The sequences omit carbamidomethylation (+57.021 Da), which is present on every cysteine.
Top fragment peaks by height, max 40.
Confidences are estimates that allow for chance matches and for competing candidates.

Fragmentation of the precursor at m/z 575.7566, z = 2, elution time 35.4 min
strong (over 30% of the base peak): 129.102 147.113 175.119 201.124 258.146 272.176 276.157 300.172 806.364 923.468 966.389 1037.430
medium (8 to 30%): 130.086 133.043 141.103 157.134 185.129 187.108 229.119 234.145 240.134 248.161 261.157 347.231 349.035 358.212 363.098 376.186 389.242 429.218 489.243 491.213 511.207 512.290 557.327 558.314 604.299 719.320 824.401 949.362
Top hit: IACSDIDDNK
Confidence: 99%
Calculated monoisotopic mass: 1149.4972 Da
Precursor error: +1.3 ppm
Explained intensity: 42%
Bond coverage: 9 of 9
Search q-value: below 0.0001
From protein: Uncharacterized protein (g.46429, A0A1B6GD24)
Position in protein: 169-178
Precursor neutral mass: 1149.499 Da
Fragment assignments: y1-H2O at 129.102, y1-NH3 at 130.086, imm C(cam) at 133.043, y1 at 147.113, a2 at 157.134, b2 at 185.129, y2 at 261.157, int(CSD) at 363.098, y3 at 376.186, y4 at 491.213, y5 at 604.299, y6 at 719.320, y7 at 806.364, y8-NH3 at 949.362, y8 at 966.389, y9 at 1037.430

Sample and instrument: Spermatostyles microdissected from seminal vesicles, sperm removed, solubilised in Laemmli buffer, separated by SDS-PAGE into 4 slices, in-gel trypsin digestion; nanoLC C18 90 min gradient on Orbitrap Fusion Lumos, data-dependent top-20 CID MS/MS. Sample details: organism: Cuerna striata; material: spermatostyles (pooled from several males); extract: SDS-PAGE gel slice, in-gel tryptic digest; fraction: gel slice 2. Protease used: trypsin. MS instrument: Orbitrap Fusion Lumos.